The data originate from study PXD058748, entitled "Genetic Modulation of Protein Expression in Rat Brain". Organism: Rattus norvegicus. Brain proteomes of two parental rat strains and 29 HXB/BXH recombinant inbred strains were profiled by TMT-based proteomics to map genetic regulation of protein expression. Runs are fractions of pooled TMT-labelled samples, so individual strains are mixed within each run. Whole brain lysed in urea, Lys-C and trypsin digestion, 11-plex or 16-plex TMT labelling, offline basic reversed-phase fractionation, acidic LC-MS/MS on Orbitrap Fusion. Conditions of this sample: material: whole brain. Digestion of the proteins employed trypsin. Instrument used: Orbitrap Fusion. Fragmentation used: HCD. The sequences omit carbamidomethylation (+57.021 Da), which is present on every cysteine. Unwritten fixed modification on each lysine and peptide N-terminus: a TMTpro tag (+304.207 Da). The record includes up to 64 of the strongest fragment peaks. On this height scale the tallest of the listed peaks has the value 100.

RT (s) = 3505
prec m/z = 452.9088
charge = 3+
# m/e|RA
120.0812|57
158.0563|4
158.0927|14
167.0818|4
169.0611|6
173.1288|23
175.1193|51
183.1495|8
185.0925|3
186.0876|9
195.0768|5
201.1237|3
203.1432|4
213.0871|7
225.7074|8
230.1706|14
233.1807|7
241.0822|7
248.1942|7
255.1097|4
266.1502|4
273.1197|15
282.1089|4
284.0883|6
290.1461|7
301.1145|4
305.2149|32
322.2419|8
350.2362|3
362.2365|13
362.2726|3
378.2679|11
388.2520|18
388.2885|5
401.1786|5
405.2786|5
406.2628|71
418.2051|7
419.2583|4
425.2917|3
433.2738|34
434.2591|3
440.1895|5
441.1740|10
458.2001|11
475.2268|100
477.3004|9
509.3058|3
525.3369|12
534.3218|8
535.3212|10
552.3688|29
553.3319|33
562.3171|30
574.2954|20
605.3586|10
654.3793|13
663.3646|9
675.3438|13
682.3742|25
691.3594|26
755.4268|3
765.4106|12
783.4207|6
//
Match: TFETVGQDR - very high
Monoisotopic mass: 1355.7006 Da
Precursor mass error: +2.9 ppm
Cleavages seen: 8 of 8
Measured neutral mass: 1355.705 Da
Peak assignments: 475.2268 y_4+ | 406.2628 b_1+ | 120.0812 immonium F | 175.1193 y_1+ | 553.3319 b_2+ | 305.2149 tag ion | 682.3742 b_3+ | 173.1288 internal TV-CO | 574.2954 y_5+ | 273.1197 y_2-NH3+ | 158.0927 y_1-NH3+ | 675.3438 y_6+ | 654.3793 a_3+ | 525.3369 a_2+ | 765.4106 b_4-H2O+ | 458.2001 y_4-NH3+ | 378.2679 a_1+ | 535.3212 b_2-H2O+ | 186.0876 internal GQ | 418.2051 y_3+ | 290.1461 y_2+ | 783.4207 b_4+ | 401.1786 y_3-NH3+ | 301.1145 internal GQD | 755.4268 a_4+ | 201.1237 internal TV